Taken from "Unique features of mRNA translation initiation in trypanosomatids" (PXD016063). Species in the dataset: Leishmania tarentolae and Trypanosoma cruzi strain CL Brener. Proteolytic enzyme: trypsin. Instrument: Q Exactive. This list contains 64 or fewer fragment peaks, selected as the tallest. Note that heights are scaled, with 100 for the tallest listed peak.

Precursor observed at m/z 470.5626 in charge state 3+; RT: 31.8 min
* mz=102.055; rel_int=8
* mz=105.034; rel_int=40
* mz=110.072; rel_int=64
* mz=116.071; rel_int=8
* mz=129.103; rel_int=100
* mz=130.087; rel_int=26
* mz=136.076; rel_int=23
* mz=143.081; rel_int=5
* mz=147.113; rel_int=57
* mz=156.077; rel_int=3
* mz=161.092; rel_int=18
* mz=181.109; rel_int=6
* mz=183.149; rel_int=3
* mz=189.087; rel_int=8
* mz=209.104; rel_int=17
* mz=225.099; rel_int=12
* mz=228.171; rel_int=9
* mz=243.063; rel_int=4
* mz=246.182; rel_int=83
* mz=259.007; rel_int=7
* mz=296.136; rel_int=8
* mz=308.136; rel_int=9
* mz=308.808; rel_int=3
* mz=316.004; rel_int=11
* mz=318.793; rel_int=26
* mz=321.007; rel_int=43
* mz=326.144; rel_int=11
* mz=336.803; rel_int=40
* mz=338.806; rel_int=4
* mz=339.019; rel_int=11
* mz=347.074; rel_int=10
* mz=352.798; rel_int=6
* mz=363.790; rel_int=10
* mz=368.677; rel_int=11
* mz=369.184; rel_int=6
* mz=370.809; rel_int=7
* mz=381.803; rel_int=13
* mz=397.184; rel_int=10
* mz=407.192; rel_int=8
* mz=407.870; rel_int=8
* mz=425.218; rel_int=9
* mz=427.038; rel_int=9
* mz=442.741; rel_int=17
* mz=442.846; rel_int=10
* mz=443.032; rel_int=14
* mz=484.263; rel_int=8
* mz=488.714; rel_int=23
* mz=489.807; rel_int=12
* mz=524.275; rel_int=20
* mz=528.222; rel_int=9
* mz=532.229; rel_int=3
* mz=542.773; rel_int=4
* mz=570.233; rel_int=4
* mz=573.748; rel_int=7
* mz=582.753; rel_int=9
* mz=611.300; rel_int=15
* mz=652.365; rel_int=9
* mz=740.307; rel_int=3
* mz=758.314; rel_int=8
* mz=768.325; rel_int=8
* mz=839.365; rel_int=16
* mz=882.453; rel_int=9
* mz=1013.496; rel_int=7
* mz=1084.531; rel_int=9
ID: TSHAMTEKYDVK (confidence 0.99)
Molecular formula: C60H96N16O21S
Error: +0.2 ppm
Matched intensity: 59%
Backbone bonds with an ion: 9 of 11
Measured neutral mass: 1408.666 Da
Residues the ladder does not order: T1-S2, T6-E7
Peak identities:
* mz=102.055; rel_int=8; ann=immonium E
* mz=105.034; rel_int=40; ann=unassigned
* mz=110.072; rel_int=64; ann=immonium H
* mz=116.071; rel_int=8; ann=unassigned
* mz=129.103; rel_int=100; ann=y1-H2O
* mz=130.087; rel_int=26; ann=y1-NH3
* mz=136.076; rel_int=23; ann=immonium Y
* mz=143.081; rel_int=5; ann=unassigned
* mz=147.113; rel_int=57; ann=y1
* mz=156.077; rel_int=3; ann=unassigned
* mz=161.092; rel_int=18; ann=a2
* mz=181.109; rel_int=6; ann=y3^2+
* mz=183.149; rel_int=3; ann=unassigned
* mz=189.087; rel_int=8; ann=b2
* mz=209.104; rel_int=17; ann=internal-HA
* mz=225.099; rel_int=12; ann=internal-SH
* mz=228.171; rel_int=9; ann=y2-H2O
* mz=243.063; rel_int=4; ann=unassigned
* mz=246.182; rel_int=83; ann=y2
* mz=259.007; rel_int=7; ann=unassigned
* mz=296.136; rel_int=8; ann=internal-SHA
* mz=308.136; rel_int=9; ann=b3-H2O
* mz=308.808; rel_int=3; ann=unassigned
* mz=316.004; rel_int=11; ann=unassigned
* mz=318.793; rel_int=26; ann=unassigned
* mz=321.007; rel_int=43; ann=unassigned
* mz=326.144; rel_int=11; ann=b3
* mz=336.803; rel_int=40; ann=unassigned
* mz=338.806; rel_int=4; ann=unassigned
* mz=339.019; rel_int=11; ann=unassigned
* mz=347.074; rel_int=10; ann=unassigned
* mz=352.798; rel_int=6; ann=unassigned
* mz=363.790; rel_int=10; ann=unassigned
* mz=368.677; rel_int=11; ann=unassigned
* mz=369.184; rel_int=6; ann=unassigned
* mz=370.809; rel_int=7; ann=unassigned
* mz=381.803; rel_int=13; ann=unassigned
* mz=397.184; rel_int=10; ann=b4
* mz=407.192; rel_int=8; ann=internal-KYD
* mz=407.870; rel_int=8; ann=y10^3+
* mz=425.218; rel_int=9; ann=unassigned
* mz=427.038; rel_int=9; ann=unassigned
* mz=442.741; rel_int=17; ann=unassigned
* mz=442.846; rel_int=10; ann=unassigned
* mz=443.032; rel_int=14; ann=unassigned
* mz=484.263; rel_int=8; ann=unassigned
* mz=488.714; rel_int=23; ann=unassigned
* mz=489.807; rel_int=12; ann=unassigned
* mz=524.275; rel_int=20; ann=y4
* mz=528.222; rel_int=9; ann=b5
* mz=532.229; rel_int=3; ann=unassigned
* mz=542.773; rel_int=4; ann=y9^2+
* mz=570.233; rel_int=4; ann=unassigned
* mz=573.748; rel_int=7; ann=b10-H2O^2+
* mz=582.753; rel_int=9; ann=b10^2+
* mz=611.300; rel_int=15; ann=y10^2+
* mz=652.365; rel_int=9; ann=y5
* mz=740.307; rel_int=3; ann=b7-H2O
* mz=758.314; rel_int=8; ann=b7
* mz=768.325; rel_int=8; ann=unassigned
* mz=839.365; rel_int=16; ann=unassigned
* mz=882.453; rel_int=9; ann=y7
* mz=1013.496; rel_int=7; ann=y8
* mz=1084.531; rel_int=9; ann=y9